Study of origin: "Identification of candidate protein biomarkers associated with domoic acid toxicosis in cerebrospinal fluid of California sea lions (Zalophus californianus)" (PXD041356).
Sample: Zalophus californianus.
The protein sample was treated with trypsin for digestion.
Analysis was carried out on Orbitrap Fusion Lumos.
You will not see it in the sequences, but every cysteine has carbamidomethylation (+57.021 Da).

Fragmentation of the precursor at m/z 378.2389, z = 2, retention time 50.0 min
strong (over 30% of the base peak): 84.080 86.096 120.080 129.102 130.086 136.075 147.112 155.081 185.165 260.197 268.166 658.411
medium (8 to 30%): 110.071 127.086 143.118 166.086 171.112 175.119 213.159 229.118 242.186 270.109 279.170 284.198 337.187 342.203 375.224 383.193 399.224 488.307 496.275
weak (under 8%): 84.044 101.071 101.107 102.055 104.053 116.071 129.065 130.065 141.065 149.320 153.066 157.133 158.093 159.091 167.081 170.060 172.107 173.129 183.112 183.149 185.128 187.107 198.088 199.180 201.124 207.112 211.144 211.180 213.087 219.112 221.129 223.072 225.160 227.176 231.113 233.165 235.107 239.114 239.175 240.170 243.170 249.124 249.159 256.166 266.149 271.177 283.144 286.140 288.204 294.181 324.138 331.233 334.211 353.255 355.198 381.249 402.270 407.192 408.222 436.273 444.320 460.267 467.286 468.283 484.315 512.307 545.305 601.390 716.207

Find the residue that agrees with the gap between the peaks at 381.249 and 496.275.
The interval measures 115.026 and matches aspartate (D), residue mass 115.027.

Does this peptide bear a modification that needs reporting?
None to report.

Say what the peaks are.
147.112 (y1+ +K), 260.197 (y2+ +L), 375.224 (y3+ +D), 488.307 (y4+ +L), 601.390 (y5+ +L), 658.411 (y6+ +G), 155.081 (b2+ +PG), 268.166 (b3+ +L), 381.249 (b4+ +L), 496.275 (b5+ +D), 129.102 (y1-H2O+), 130.086 (y1-NH3+), 242.186 (y2-H2O+), 243.170 (y2-NH3+), 127.086 (a2+), 240.170 (a3+), 353.255 (a4+), 468.283 (a5+), 143.118 (GL-CO internal), 171.112 (GL internal), 199.180 (LL-CO internal), 201.124 (LD-CO internal), 227.176 (LL internal), 229.118 (LD internal), 284.198 (GLL internal), 342.203 (LLD internal), 399.224 (GLLD internal), 84.080 (immonium K-NH3), 86.096 (immonium L/I), 101.107 (immonium K)

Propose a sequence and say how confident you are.
  PGLLDLK	0.90

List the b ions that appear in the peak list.
b2, b3, b4 and b5.

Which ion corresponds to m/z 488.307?
You are looking at y4+ at m/z 488.307, which corresponds to the last 4 residues (LDLK), charge 1+.

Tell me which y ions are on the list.
y1, y2, y3, y4, y5 and y6.

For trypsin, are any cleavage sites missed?
Missed sites: 0.